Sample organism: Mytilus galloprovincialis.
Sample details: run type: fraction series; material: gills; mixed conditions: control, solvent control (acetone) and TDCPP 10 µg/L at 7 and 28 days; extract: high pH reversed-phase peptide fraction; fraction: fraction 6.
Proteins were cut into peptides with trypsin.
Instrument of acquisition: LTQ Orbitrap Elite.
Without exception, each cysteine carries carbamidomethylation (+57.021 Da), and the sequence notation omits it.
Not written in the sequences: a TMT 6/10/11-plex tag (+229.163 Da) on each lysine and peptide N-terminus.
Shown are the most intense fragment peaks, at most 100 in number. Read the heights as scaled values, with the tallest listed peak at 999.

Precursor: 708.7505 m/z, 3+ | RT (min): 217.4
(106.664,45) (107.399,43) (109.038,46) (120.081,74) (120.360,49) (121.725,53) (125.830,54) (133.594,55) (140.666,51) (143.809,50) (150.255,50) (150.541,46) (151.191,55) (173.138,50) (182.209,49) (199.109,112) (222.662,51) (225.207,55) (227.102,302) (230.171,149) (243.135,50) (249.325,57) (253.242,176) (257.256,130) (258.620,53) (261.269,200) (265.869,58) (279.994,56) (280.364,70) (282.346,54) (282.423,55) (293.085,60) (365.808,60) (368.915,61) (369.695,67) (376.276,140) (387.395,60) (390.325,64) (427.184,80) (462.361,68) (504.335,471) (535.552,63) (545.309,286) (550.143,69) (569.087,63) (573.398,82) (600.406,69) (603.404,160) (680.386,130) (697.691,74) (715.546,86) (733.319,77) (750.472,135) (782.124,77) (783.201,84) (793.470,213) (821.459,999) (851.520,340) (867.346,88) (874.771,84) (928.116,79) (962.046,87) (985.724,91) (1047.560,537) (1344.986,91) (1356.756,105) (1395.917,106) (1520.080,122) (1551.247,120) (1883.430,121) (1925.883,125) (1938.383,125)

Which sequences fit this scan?
VSEYIPEIITFVQK (confidence 99%)

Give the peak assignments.
b5 = 821.46; b7 = 1047.56; y2 = 504.34; y5 = 851.52; b3 = 545.31; a5 = 793.47; y3 = 603.40; intact tag = 230.17; y1 = 376.28; y4 = 750.47; b10-H2O = 1356.76; imm(F) = 120.08